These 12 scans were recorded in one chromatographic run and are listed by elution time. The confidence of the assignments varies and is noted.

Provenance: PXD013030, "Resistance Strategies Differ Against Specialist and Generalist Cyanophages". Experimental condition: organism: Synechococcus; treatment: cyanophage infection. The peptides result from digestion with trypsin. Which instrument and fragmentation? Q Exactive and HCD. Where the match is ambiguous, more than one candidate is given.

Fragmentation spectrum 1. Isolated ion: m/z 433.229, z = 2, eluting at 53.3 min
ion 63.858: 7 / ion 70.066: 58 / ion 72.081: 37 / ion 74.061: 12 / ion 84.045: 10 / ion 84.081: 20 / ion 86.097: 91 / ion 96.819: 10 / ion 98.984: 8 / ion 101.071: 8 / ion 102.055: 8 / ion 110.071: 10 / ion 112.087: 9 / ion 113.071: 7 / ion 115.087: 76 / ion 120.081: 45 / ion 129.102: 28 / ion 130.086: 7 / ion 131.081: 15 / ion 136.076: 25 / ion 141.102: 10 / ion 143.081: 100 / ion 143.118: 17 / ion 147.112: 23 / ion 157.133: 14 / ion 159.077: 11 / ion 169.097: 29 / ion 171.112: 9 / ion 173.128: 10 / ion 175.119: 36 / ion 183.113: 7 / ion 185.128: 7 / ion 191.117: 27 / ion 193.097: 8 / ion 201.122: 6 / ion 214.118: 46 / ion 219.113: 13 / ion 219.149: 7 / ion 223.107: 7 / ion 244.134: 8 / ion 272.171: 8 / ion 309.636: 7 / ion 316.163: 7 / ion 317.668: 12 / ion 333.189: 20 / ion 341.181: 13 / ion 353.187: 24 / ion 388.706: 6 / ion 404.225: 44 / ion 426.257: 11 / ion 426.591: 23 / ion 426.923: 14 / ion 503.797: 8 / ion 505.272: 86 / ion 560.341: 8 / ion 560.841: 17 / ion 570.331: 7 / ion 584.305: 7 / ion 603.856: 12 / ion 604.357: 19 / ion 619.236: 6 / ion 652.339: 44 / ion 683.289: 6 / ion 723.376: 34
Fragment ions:
74.061 Imm-T
112.087 Imm-R-NH3
115.087 a2
120.081 Imm-F
131.081 internal AS-CO
143.081 b2
159.077 internal AS
175.119 y1
191.117 internal AF-CO
214.118 b3
219.113 internal AF
244.134 y5-H2O++
316.163 y3-NH3
317.668 y6-H2O++
333.189 y3
353.187 y7-H2O++
388.706 y8-H2O++
404.225 y4
505.272 y5
652.339 y6
723.376 y7
Candidate: AAAFTASAR [0.99]
Molecular formula: C37H60N12O12
Termini: one end was not made by the enzyme

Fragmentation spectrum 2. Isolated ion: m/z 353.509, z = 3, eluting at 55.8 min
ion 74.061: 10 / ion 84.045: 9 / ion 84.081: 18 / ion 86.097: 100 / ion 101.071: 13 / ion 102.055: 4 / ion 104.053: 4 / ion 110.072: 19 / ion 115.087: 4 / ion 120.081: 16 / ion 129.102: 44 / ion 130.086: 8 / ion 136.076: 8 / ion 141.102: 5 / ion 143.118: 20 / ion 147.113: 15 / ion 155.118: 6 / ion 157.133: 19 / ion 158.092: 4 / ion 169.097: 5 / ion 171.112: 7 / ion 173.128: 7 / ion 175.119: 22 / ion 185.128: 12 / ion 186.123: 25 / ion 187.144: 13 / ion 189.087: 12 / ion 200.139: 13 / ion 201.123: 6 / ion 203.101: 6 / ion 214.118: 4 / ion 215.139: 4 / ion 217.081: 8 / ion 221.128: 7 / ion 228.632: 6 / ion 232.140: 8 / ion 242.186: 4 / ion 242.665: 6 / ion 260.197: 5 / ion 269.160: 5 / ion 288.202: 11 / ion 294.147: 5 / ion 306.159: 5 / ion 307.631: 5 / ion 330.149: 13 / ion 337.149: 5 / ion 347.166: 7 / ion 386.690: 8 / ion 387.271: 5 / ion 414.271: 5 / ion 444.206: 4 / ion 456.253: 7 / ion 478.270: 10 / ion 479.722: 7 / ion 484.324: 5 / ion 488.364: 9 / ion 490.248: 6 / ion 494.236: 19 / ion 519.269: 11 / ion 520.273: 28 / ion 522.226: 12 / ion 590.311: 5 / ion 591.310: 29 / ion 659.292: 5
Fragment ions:
84.045 Imm-E-H2O
86.097 Imm-L/I
102.055 Imm-E
104.053 Imm-M
110.072 Imm-H
143.118 a2
158.092 y1-NH3
171.112 b2
175.119 y1
306.159 y2
330.149 y5++
347.166 p-H2O+++
386.690 y6++
444.206 y7++
479.722 y8++
522.226 y4
659.292 y5
Candidate: VADLHSEMR picked at isotope +1 [0.98]
Molecular formula: C43H72N14O15S

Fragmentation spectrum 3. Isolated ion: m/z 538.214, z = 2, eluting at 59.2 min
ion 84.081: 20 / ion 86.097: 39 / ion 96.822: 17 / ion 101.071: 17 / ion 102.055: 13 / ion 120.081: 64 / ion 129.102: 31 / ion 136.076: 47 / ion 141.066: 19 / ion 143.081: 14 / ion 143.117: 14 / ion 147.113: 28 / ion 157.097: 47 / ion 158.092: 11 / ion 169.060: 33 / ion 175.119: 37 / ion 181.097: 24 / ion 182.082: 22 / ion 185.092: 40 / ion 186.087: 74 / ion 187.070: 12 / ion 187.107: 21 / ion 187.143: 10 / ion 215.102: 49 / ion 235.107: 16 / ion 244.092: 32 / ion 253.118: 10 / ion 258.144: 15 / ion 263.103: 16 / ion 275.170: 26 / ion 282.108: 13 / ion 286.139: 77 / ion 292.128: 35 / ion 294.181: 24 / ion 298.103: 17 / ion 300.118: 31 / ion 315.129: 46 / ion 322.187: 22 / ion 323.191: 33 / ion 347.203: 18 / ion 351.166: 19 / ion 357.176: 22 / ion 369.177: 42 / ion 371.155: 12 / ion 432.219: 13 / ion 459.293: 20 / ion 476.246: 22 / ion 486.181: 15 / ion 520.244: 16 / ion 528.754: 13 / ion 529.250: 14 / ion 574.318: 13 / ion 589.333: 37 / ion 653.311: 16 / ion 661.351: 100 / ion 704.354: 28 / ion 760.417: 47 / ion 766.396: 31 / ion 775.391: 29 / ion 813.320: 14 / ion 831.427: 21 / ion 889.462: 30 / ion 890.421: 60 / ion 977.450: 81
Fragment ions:
120.081 Imm-F
158.092 y1-NH3
175.119 y1
235.107 a2
263.103 b2
432.219 y4
813.320 y7
Candidate: FDAM(+31.99)M(+15.99)AADR [0.40]

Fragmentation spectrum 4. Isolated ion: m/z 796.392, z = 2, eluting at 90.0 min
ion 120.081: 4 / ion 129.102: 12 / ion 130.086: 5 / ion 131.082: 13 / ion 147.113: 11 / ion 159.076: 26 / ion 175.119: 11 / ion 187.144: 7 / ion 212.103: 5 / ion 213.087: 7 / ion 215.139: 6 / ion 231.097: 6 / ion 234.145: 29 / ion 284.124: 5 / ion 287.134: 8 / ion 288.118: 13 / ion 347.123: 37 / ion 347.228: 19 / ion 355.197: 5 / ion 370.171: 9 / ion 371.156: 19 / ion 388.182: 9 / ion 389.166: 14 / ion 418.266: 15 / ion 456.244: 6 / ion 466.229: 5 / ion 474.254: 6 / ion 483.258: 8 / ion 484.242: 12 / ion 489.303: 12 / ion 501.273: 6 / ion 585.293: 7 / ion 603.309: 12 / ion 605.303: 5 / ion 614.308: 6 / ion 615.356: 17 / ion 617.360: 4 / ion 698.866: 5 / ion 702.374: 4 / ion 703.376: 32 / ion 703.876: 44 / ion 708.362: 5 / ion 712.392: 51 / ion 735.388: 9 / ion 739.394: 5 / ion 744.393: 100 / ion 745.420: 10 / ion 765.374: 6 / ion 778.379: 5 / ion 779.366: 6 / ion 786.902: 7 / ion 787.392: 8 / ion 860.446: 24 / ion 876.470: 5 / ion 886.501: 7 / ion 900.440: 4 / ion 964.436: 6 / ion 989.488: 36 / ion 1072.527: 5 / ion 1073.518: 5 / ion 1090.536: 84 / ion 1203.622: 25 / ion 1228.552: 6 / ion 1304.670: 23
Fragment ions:
129.102 y1-H2O
130.086 y1-NH3
131.082 a2
147.113 y1
159.076 b2
187.144 internal TL-CO
213.087 internal Q(+0.98)T-H2O
215.139 internal TL
231.097 internal Q(+0.98)T
234.145 y2
288.118 b3
347.228 y3
371.156 b4-H2O
389.166 b4
418.266 y4
484.242 b5-H2O
489.303 y5
585.293 b6-H2O
617.360 y6
745.420 y7
787.392 p-H2O++
860.446 y8
989.488 y9
1072.527 y10-H2O
1073.518 y10-NH3
1090.536 y10
1203.622 y11
1304.670 y12
Candidate: SAQ(+0.98)TLTEDQQAALSK [0.95]
Molecular formula: C65H110N18O28

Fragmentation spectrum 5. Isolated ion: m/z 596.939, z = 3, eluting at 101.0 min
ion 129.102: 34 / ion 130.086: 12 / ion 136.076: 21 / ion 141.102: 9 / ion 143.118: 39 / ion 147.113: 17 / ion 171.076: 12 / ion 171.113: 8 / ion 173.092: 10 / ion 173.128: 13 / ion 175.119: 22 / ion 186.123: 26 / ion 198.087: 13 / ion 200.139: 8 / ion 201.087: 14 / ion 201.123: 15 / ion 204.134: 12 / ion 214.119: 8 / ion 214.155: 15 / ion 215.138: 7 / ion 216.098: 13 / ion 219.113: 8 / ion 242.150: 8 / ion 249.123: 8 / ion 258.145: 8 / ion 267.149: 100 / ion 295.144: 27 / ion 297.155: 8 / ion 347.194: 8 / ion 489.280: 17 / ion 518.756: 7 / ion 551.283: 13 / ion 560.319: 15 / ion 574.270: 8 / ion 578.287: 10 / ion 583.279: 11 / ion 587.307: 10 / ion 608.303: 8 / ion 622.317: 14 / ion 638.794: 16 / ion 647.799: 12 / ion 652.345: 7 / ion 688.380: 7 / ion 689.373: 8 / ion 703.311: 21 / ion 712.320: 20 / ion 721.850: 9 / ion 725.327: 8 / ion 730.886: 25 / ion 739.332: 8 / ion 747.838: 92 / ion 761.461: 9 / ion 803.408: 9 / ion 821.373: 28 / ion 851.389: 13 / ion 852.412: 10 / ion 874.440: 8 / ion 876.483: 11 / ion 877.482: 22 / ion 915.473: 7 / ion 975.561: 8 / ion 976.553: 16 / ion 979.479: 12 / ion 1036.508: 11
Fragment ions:
129.102 y1-H2O
130.086 y1-NH3
147.113 y1
173.092 internal AE-CO
201.087 internal AE
219.113 internal FA
258.145 y2-H2O
267.149 a2
295.144 b2
347.194 y3
518.756 y9++
551.283 y5
574.270 y10-H2O++
583.279 y10++
622.317 y6
638.794 y11-H2O++
647.799 y11++
703.311 y12-H2O++
712.320 y12++
739.332 y13-NH3++
747.838 y13++
821.373 y14++
851.389 y8
1036.508 y9
Candidate: FFAEEEK(+57.02)NDAGFAEK [0.70]

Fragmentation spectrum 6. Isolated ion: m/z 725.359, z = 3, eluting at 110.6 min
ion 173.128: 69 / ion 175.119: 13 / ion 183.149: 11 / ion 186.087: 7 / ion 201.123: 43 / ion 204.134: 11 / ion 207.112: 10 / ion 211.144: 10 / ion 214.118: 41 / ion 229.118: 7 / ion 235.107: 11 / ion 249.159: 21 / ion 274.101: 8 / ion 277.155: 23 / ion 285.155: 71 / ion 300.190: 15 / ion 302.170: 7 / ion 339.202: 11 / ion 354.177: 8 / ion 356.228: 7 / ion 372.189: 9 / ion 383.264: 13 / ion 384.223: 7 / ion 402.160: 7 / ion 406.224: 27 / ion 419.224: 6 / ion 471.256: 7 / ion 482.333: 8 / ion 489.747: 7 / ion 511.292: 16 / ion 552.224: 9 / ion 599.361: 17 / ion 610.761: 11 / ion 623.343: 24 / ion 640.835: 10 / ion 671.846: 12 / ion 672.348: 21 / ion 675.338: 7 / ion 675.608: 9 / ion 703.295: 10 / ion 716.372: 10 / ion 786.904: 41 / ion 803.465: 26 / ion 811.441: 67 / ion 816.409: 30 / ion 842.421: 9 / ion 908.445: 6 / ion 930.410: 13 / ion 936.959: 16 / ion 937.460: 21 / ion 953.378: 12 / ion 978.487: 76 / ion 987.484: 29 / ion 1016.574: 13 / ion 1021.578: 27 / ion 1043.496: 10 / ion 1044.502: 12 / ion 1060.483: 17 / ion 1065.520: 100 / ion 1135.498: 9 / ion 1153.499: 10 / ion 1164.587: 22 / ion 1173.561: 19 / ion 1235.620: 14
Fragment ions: no assignments
Candidate: not identified

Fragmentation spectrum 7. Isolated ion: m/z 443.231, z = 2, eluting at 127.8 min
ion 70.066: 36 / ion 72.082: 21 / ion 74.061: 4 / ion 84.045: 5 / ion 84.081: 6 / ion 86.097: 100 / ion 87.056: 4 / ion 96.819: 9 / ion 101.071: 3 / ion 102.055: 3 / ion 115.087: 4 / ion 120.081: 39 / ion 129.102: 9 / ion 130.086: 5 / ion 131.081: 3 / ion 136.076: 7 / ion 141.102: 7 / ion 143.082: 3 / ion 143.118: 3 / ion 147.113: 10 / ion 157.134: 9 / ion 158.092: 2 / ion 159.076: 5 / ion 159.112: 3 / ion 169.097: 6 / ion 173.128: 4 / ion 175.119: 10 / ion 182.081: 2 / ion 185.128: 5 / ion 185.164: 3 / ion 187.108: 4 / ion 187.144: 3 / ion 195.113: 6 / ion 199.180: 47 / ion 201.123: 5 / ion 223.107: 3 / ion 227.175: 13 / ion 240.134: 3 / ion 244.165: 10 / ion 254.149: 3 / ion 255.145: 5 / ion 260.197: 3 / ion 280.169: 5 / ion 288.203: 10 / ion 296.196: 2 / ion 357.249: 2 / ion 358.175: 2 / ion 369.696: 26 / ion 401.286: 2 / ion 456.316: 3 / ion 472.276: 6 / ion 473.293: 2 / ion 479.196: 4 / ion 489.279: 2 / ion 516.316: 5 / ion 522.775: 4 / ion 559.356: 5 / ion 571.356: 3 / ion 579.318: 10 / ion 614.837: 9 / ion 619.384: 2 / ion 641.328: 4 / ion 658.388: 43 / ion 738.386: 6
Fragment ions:
70.066 Imm-P
84.081 Imm-K-NH3
86.097 Imm-L/I
120.081 Imm-F
129.102 y1-H2O
130.086 y1-NH3
147.113 y1
260.197 y2
369.696 y6++
479.196 b4
641.328 y5
738.386 y6
Candidate: FPM(+31.99)AFIK [0.65]

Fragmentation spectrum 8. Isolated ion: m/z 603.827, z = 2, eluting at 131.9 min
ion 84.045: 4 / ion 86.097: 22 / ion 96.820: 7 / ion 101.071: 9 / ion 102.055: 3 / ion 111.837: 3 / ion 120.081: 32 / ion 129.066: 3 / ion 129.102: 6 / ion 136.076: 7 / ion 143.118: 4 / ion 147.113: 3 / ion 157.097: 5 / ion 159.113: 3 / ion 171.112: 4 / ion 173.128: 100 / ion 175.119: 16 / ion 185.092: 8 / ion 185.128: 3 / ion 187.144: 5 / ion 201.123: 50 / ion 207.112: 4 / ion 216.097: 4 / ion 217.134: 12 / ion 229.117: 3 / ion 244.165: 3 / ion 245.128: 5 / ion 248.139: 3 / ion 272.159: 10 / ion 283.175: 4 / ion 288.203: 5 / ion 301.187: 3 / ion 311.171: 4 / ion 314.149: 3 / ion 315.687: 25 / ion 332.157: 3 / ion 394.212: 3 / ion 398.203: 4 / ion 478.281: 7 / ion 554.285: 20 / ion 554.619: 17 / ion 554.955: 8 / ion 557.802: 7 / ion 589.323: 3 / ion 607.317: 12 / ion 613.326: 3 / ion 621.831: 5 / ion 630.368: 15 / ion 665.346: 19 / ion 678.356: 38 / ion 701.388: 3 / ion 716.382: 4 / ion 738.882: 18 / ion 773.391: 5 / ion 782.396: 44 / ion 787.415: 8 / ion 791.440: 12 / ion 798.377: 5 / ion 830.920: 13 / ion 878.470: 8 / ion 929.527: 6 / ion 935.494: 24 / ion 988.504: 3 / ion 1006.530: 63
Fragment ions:
84.045 Imm-E-H2O
86.097 Imm-L/I
101.071 internal AG-CO
102.055 Imm-E
120.081 Imm-F
129.066 internal AG
143.118 internal VA-CO
171.112 internal VA
173.128 a2
175.119 y1
185.128 internal IA
201.123 b2
216.097 internal AGS
244.165 a3
272.159 b3
311.171 b4-H2O
398.203 b5-H2O
478.281 y3
607.317 y4
678.356 y5
791.440 y6
878.470 y7
935.494 y8
1006.530 y9
Candidate: TVAGSIAEFK(+27.99)R [0.90]
Molecular formula: C53H87N15O17

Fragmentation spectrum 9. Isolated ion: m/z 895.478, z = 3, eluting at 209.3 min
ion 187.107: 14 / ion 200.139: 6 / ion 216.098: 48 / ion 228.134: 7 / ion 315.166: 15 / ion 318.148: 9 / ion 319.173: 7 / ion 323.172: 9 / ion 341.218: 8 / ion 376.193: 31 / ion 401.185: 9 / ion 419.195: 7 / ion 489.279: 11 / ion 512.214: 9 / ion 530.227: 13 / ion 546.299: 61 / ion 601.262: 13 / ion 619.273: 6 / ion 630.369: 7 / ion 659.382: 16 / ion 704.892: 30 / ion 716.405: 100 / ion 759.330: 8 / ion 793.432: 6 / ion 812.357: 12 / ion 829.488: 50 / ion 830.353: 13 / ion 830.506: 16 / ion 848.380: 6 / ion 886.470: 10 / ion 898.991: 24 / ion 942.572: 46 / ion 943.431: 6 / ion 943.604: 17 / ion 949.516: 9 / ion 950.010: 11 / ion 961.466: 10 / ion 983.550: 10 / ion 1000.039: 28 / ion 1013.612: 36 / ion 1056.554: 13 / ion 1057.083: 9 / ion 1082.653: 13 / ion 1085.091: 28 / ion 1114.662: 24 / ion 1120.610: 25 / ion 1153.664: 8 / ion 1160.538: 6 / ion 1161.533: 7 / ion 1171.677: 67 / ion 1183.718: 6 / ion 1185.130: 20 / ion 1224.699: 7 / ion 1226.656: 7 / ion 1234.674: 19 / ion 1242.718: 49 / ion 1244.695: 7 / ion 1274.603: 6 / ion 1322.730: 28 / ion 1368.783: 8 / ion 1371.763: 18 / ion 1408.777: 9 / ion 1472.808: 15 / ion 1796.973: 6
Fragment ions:
216.098 b2
315.166 b3
898.991 y16++
949.516 y17++
950.010 y17++ isotope
1000.039 y18++
1082.653 y9
1085.091 y20++
1120.610 y21++
1185.130 y22++
1234.674 y23++
1796.973 y16
Candidate: SQVEAGITTPSEDGKTPLEQLLTIR picked at isotope +1 [0.90]
Molecular formula: C115H195N31O42

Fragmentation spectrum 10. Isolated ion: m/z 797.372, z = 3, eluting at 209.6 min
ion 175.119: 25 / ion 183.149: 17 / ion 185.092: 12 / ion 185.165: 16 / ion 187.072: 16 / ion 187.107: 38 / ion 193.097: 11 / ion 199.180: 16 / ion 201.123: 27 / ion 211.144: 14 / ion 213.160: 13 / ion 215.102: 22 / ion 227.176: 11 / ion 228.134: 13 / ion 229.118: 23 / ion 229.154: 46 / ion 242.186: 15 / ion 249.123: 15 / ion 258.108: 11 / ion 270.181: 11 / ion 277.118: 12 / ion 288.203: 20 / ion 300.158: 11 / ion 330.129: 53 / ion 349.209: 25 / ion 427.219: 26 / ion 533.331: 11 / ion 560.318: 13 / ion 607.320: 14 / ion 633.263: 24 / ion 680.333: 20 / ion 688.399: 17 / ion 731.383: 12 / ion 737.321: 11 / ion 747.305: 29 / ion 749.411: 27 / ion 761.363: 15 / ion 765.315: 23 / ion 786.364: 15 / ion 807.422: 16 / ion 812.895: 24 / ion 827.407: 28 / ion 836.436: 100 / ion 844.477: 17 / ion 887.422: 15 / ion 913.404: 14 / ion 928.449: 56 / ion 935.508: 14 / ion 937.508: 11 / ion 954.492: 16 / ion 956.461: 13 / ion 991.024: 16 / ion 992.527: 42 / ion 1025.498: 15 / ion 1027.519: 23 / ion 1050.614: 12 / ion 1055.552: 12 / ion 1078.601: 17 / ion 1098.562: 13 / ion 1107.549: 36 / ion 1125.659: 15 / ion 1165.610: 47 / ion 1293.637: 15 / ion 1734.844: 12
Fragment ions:
249.123 a2
277.118 b2
349.209 y3
533.331 y5
633.263 internal PSFWD
731.383 y7-H2O
747.305 b7-H2O
749.411 y7
765.315 b7
812.895 y15++
836.436 y8
935.508 y9
992.527 y10
1107.549 y11
1293.637 y12
Candidate: FESGTGWPSFWDGVSSEAITTK picked at isotope +1 [0.90]
Molecular formula: C109H153N25O36

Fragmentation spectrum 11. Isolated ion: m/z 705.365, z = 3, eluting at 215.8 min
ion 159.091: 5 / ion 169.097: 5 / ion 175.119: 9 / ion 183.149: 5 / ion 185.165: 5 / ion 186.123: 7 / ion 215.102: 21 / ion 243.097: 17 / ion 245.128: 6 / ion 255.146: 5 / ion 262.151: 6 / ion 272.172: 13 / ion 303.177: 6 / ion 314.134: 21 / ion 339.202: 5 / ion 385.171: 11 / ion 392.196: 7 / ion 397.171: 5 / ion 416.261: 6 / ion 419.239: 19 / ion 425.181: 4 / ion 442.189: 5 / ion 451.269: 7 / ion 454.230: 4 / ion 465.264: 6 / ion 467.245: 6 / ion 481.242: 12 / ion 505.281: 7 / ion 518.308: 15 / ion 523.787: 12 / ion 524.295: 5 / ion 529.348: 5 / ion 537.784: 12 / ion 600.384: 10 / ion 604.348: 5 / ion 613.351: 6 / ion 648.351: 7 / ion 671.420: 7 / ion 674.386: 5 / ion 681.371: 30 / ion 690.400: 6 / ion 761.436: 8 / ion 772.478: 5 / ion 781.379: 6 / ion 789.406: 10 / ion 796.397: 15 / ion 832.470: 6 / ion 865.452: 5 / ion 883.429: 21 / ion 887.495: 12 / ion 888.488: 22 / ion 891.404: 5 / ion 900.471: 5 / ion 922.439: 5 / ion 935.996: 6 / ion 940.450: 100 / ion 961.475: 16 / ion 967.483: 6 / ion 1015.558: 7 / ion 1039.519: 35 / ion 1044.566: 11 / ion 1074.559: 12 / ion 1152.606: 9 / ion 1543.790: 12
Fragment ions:
159.091 Imm-W
175.119 y1
272.172 a2
303.177 y3
416.261 y4
529.348 y5
600.384 y6
604.348 y12-H2O++
613.351 y12++
671.420 y7
772.478 y8
887.495 y9
1015.558 y10
Candidate: WLDSADSLPLQDTAALIGAR picked at isotope +1 [0.90]
Molecular formula: C93H149N25O31

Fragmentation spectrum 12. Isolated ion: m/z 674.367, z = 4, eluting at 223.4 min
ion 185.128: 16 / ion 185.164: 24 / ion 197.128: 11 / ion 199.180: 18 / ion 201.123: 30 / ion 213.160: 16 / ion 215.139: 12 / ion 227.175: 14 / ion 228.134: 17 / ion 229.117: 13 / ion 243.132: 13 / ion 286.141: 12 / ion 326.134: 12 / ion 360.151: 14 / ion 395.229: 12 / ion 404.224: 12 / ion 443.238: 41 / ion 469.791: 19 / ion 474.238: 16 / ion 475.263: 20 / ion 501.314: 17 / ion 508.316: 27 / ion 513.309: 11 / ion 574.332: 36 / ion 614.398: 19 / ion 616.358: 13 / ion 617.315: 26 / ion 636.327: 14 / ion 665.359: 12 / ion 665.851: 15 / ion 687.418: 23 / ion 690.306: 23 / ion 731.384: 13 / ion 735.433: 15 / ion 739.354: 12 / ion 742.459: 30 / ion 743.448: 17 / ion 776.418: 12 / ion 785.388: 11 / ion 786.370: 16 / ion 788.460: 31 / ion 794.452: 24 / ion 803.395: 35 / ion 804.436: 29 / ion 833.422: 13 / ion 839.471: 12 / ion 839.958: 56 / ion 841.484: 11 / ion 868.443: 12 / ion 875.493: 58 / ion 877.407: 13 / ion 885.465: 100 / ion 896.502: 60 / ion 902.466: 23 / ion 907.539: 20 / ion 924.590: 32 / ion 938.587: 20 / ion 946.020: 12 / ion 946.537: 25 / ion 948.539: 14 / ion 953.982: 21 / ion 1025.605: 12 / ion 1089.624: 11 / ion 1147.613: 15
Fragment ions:
443.238 y8++
474.238 b4
616.358 y5
690.306 b6
731.384 y6
785.388 b7-H2O
786.370 b7-NH3
803.395 b7
804.436 y14++
839.958 y15++
868.443 y8-NH3
885.465 y8
896.502 y16++
902.466 b8
946.020 y17++
Candidate: VM(+15.99)NLSELVIALRPEVQPGDELNLK picked at isotope +1 [0.90]
Molecular formula: C118H201N31O38S